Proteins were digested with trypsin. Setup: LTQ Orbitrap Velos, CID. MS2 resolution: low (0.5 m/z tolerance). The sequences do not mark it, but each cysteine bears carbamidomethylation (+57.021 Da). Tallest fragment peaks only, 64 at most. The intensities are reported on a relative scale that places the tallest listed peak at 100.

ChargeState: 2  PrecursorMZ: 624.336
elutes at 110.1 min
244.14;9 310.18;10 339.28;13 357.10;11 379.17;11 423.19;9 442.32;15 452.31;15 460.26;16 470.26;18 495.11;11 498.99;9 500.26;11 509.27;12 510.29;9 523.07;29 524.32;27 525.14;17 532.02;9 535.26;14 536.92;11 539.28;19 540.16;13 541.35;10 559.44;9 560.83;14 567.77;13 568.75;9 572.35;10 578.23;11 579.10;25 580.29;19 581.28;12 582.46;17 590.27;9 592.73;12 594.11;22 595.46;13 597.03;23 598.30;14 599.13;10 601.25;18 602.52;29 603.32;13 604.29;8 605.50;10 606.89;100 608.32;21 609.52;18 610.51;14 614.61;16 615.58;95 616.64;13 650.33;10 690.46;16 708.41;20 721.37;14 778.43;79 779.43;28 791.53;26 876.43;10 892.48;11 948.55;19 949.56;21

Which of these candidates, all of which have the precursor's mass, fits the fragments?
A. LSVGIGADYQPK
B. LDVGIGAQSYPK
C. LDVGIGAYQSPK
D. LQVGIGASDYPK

A

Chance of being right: 99%
Fragment matches:
244.14,y2
339.28,b4-H2O
357.10,b4
442.32,a5
452.31,b5-H2O
470.26,b5
509.27,b6-H2O
535.26,y4
598.30,b7
615.58,prec-H2O(2+)
650.33,y5
721.37,y6
778.43,y7
779.43,y7 isotope
876.43,b9
948.55,y9